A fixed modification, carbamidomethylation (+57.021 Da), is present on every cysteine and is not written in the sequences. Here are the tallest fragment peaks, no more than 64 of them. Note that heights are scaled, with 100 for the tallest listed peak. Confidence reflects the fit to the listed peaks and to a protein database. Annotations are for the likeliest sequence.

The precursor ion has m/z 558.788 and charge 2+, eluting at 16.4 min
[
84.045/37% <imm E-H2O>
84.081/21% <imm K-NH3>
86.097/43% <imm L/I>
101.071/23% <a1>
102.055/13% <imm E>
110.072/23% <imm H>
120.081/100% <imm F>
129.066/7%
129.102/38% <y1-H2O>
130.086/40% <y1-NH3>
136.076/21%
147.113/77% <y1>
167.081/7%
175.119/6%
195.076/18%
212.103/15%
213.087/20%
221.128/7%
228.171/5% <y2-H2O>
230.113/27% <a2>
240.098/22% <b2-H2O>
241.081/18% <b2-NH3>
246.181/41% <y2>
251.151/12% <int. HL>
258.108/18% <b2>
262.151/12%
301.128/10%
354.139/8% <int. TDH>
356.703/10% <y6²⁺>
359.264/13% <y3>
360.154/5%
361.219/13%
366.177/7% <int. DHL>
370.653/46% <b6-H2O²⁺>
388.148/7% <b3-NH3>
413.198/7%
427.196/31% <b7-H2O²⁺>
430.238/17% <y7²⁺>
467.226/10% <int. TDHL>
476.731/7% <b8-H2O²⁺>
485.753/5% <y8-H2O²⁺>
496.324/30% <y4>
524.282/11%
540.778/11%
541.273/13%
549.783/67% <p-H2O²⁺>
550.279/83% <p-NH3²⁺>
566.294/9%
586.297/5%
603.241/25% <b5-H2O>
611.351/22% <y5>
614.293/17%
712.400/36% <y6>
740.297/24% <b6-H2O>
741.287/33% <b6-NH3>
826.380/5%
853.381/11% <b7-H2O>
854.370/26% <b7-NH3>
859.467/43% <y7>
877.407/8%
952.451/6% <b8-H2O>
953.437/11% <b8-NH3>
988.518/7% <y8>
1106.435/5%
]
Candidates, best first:
1. QEFTDHLVK, probability 99%
Formula: C50H77N13O16
Calculated monoisotopic mass: 1115.5611 Da
Precursor neutral mass: 1115.561 Da
Residues whose order the peaks leave open: none

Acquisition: Species sampled: Homo sapiens. The sample: run type: fraction series; strain: Hep3B; material: cells; health: hepatocellular carcinoma; method: Q Exactive, data-dependent LC-MS/MS; fraction: fraction 22. Fragmentation | HCD.